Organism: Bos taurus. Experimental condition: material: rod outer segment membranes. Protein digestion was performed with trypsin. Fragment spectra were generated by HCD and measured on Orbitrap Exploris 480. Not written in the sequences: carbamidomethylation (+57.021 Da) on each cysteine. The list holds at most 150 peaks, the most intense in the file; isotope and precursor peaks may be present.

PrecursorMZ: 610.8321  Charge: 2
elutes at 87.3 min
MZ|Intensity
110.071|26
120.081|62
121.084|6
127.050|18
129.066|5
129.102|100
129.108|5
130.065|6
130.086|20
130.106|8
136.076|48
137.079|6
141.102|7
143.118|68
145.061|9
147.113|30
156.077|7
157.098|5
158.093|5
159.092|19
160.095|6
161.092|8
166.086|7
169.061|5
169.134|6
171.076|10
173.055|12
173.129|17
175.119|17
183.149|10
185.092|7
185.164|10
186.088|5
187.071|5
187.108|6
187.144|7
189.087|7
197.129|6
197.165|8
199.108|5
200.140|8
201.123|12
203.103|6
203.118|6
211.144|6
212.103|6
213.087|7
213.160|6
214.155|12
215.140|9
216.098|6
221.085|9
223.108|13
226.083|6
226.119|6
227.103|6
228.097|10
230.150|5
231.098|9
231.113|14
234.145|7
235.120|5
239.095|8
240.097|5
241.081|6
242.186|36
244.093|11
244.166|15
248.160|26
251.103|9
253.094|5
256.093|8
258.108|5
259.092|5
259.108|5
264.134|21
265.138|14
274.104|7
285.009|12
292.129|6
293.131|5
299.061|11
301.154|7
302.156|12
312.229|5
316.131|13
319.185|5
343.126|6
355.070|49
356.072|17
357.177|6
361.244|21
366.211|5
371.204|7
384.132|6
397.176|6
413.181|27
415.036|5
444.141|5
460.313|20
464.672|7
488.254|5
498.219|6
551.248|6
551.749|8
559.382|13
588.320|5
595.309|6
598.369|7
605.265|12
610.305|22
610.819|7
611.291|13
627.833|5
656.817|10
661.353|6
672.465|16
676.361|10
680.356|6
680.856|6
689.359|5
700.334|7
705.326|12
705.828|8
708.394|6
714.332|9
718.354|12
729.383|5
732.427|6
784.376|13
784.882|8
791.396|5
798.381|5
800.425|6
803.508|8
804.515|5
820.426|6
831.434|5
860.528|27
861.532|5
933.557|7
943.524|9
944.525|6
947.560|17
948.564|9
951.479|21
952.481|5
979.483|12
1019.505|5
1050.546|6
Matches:
#1 GDTSGMLVVLTK 99%
Mods: none | Elemental formula: C52H93N13O18S | Matched intensity: 22% | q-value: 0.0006 | Protein: Metal transporter (CNNM4, F1MK24) | Position in protein: 126-137 | Organism: Bos taurus | Neutral mass: 1219.650 Da
Fragment ions: y1-H2O 129.102, y1 147.113, y8 860.528, y2 248.160, y3 361.244, y4 460.313, y1-NH3 130.086, y9 947.560, y6 672.465, y5 559.382, b2 173.055, a2 145.061, y9 isotope 948.564, b3-H2O 256.093, y7 803.508, b3 274.104, b4-H2O 343.126, y8 isotope 861.532, y7 isotope 804.515, y2-H2O 230.150